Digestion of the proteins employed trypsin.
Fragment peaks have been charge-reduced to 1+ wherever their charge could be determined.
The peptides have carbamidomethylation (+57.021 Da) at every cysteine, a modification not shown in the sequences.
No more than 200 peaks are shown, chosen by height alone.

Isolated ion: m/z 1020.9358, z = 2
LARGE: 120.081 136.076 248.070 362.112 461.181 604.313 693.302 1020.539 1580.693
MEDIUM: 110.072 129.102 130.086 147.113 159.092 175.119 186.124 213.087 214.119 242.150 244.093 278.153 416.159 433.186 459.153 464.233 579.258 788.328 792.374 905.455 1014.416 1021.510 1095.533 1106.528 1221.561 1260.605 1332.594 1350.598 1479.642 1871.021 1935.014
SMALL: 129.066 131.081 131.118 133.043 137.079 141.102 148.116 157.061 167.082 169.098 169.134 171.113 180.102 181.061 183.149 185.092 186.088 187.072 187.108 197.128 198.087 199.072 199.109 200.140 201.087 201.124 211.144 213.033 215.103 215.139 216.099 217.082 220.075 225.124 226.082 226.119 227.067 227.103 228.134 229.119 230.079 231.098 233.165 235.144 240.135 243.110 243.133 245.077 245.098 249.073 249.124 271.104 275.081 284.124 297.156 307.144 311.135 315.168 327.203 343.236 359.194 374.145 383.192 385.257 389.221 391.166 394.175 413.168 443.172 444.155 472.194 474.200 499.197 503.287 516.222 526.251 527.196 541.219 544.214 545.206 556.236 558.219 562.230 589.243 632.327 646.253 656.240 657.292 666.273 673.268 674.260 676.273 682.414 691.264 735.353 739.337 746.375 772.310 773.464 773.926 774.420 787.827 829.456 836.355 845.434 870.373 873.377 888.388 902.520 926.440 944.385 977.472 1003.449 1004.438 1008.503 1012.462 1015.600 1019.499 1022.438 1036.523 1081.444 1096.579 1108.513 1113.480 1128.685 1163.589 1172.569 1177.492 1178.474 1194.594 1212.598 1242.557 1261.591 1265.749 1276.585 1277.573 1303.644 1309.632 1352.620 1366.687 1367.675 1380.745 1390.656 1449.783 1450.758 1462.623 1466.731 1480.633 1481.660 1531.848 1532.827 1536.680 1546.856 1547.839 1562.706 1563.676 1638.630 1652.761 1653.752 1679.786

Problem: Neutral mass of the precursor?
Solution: With 1.00728 as the proton mass, (m/z − 1.00728) × 2 = 2039.857 Da.

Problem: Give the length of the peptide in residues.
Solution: Residue count: 17.

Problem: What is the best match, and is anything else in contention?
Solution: SCNVTEEDSNLVNDWMK
How sure: high
Other candidates: nothing close

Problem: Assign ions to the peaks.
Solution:
b2 248.070
y13 1580.693
b3 362.112
y5 693.302
b4 461.181
y6 792.374
y1 147.113
NV-CO internal 186.124
y10 1221.561
y11 1350.598
y3 464.233
y9 1106.528
a4 433.186
NDW internal 416.159
NV internal 214.119
TE-H2O internal 213.087
y2 278.153
y1-H2O 129.102
y7 905.455
y4 579.258
y12 1479.642
immonium W 159.092
y1-NH3 130.086
y11-H2O 1332.594
y12+i 1480.633
NVT internal 315.168
CN internal 275.081
a2 220.075
b2+i 249.073
y5-NH3 676.273
NVT-H2O internal 297.156
b5 562.230
y13-NH3 1563.676
NLV internal 327.203
immonium C(cam) 133.043
b5-NH3 545.206
b6-H2O 673.268
TE internal 231.098
ED internal 245.077
NL internal 228.134
VT internal 201.124
ED-H2O internal 227.067
ND internal 230.079
b4-NH3 444.155
b4-H2O 443.172
b13 1462.623
NL-CO internal 200.140
b5-H2O 544.214
ED-CO internal 217.082
y1+i 148.116

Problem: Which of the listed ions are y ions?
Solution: y1, y2, y3, y4, y5, y6, y7, y9, y10, y11, y12 and y13.

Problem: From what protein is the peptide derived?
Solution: Dipeptidyl peptidase 3 (LOC118282455, A0A9R0E2C0, Spodoptera frugiperda), residues 224 to 240 (other genes whose proteins hold it: 1).

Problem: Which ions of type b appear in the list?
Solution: b2, b3, b4, b5 and b13.